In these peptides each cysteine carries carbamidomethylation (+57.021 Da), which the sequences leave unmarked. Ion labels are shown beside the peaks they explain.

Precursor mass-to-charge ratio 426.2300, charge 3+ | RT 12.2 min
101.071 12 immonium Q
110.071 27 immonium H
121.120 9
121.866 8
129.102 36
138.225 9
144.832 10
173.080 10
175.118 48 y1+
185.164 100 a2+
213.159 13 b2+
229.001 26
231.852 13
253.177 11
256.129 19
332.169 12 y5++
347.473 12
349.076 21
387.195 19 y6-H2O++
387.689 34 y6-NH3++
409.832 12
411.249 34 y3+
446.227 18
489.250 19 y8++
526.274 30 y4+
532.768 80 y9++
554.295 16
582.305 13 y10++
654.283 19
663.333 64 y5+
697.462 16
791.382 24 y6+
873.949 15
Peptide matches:
1) LVSSVQHDVHR [almost certain, 99%]
Elemental formula: C54H89N19O17 | Monoisotopic mass: 1275.6684 Da | Precursor mass error: -0.2 ppm | Intensity explained: 66% | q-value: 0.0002 | Protein match: RNA polymerase-associated protein RapA (rapA, Q9KP70) | Location: 877-887 | Protein's organism: Vibrio cholerae | Precursor neutral mass: 1275.668 Da

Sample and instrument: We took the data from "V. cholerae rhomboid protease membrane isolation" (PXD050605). Species of origin: Vibrio cholerae O1 biovar El Tor str. N16961. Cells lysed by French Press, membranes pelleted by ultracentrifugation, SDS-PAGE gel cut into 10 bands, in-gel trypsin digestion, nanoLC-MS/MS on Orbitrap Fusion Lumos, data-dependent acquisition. Sample details: strain: N16961; material: membrane fraction; fraction: gel band 10. The protease here was trypsin. The experiment used Orbitrap Fusion Lumos as its mass spectrometer.